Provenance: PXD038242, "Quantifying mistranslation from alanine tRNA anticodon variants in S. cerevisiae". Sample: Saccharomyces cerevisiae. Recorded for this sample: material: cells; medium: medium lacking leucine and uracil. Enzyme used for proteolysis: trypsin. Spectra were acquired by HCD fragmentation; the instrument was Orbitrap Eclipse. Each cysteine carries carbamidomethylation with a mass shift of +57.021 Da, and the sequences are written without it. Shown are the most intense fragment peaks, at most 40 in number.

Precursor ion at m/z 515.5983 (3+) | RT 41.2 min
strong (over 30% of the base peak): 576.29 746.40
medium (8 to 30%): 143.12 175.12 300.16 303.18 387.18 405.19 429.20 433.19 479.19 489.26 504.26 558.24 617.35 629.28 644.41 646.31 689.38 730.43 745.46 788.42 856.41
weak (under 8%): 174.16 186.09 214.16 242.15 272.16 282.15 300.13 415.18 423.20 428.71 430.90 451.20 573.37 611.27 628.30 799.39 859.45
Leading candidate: K(ac)EEEAK(ac)GISWQR 0.80
Measured neutral mass: 1543.773 Da
Peak annotations:
a1+: 143.12
y1+: 175.12
int(AK(ac)-CO): 214.16
int(AK(ac)): 242.15
a2+: 272.16
b2-H2O+: 282.15
b2+: 300.16
y2+: 303.18
b7++: 428.71
b3+: 429.20
y3+: 489.26
b4+: 558.24
y4+: 576.29
b5-H2O+: 611.27
b5+: 629.28
y5+: 689.38
y6+: 746.40
b6+: 799.39
b7+: 856.41